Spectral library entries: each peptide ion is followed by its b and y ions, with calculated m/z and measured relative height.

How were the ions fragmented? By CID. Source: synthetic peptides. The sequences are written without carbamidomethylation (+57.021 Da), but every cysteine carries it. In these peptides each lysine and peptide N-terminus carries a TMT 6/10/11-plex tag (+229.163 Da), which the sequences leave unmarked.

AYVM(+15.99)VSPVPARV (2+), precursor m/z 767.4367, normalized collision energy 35
301.207	39	b1
345.224	3	y3
363.219	1	y7^2
442.277	61	y4
464.271	85	b2
486.271	4	y9^2
535.805	66	y10^2
541.346	4	y5
563.339	85	b3
617.337	2	y11^2
638.398	63	y6
708.897	80	b11^2
710.374	52	b4
725.430	97	y7
809.443	37	b5
824.499	40	y8
896.475	48	b6
971.534	49	y9
1070.603	33	y10
1092.596	100	b8
1189.649	8	b9
1233.666	51	y11
1260.686	1	b10

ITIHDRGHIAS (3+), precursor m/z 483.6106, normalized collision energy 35
177.087	2	y2
320.680	1	y6^2
347.726	1	b4^2
378.193	5	y7^2
405.240	2	b5^2
444.302	1	b2
446.723	6	y8^2
511.801	1	b7^2
557.386	2	b3
580.330	100	b8^2
636.872	15	b9^2
672.391	5	b10^2
755.379	1	y7

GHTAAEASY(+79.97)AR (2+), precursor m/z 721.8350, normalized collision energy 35
246.156	3	y2
287.192	16	b1
324.131	2	y5^2
334.190	2	b5^2
388.652	4	y6^2
398.711	4	b6^2
424.251	21	b2
434.230	4	b7^2
459.689	6	y8^2
477.746	4	b8^2
489.186	6	y3
525.298	17	b3
576.218	23	y4
578.743	11	y10^2
596.335	37	b4
599.261	11	b9^2
634.779	22	b10^2
647.255	82	y5
667.372	100	b5
776.297	9	y6
796.415	59	b6
847.335	51	y7
867.452	19	b7
918.372	39	y8
954.484	8	b8
1019.419	38	y9
1156.478	13	y10
1197.514	10	b9
1268.551	23	b10

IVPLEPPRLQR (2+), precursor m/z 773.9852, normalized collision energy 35
303.178	1	y2
343.254	60	b1
383.738	3	y6^2
416.262	6	y3
442.323	100	b2
539.375	4	b3
553.327	11	y9^2
566.358	3	b8^2
572.363	5	y4
602.862	13	y10^2
622.900	3	b9^2
652.460	21	b4
686.929	15	b10^2
766.468	99	y6
781.502	95	b5
878.555	2	b6
895.511	3	y7
975.608	2	b7
1008.595	1	y8
1105.648	54	y9
1131.709	3	b8
1204.716	18	y10
1244.793	1	b9
1372.851	16	b10

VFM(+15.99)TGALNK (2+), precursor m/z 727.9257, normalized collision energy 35
329.239	100	b1
376.276	37	y1
476.307	68	b2
490.319	72	y2
603.403	57	y3
623.342	27	b3
674.440	37	y4
731.461	42	y5
781.412	10	b5
832.509	87	y6
852.449	25	b6
965.533	27	b7
979.544	23	y7
1079.576	22	b8
1126.613	68	y8

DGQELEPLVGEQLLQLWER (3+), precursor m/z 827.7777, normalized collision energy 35
304.162	32	y2
490.241	90	y3
603.325	81	y4
659.320	6	b4
685.875	6	y11^2
731.383	71	y5
772.404	23	b5
790.943	23	y13^2
844.468	35	y6
901.446	100	b6
957.552	13	y7
998.499	3	b7
1085.610	6	y8
1111.583	19	b8
1210.652	45	b9
1214.653	3	y9
1267.673	6	b10
1271.674	16	y10
1396.716	10	b11
1524.774	3	b12